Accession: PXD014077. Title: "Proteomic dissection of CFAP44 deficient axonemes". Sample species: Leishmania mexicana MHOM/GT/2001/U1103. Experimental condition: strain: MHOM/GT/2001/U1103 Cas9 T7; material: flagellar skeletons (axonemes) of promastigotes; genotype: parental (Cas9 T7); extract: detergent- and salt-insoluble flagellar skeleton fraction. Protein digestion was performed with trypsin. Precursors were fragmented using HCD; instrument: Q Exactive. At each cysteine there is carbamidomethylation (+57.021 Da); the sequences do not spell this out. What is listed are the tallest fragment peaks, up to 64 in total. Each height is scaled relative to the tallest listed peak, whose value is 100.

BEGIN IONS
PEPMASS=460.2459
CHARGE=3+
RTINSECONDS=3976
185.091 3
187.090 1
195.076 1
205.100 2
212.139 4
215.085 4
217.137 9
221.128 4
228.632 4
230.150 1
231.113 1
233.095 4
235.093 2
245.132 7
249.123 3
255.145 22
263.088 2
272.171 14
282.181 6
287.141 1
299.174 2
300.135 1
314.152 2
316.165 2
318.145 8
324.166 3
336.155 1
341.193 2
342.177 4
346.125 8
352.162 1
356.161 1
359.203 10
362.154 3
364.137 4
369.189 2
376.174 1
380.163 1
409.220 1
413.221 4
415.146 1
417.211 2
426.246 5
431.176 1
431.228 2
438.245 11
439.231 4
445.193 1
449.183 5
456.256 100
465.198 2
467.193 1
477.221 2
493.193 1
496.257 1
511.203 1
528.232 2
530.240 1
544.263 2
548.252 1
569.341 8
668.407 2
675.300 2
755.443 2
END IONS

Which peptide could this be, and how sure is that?
IMMTFSVIPSPR (high)

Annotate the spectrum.
185.091 -> int. PS, 205.100 -> int. MT-28, 215.085 -> int. MT-18, 217.137 -> a2, 221.128 -> int. TF-28, 228.632 -> y4^2+, 231.113 -> int. TF-18, 233.095 -> int. MT, 235.093 -> int. MM-28, 245.132 -> b2, 249.123 -> int. TF, 255.145 -> y2-17, 263.088 -> int. MM, 272.171 -> y2, 318.145 -> int. TFS-18, 336.155 -> int. TFS, 341.193 -> y3-18, 342.177 -> y3-17, 346.125 -> int. MMT-18, 359.203 -> y3, 362.154 -> int. MTF-18, 364.137 -> int. MMT, 376.174 -> b3, 380.163 -> int. MTF, 438.245 -> y4-18, 439.231 -> y4-17, 456.256 -> y4, 467.193 -> int. MTFS, 477.221 -> b4, 511.203 -> int. MMTF, 569.341 -> y5, 668.407 -> y6, 755.443 -> y7

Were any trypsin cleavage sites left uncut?
Zero missed sites.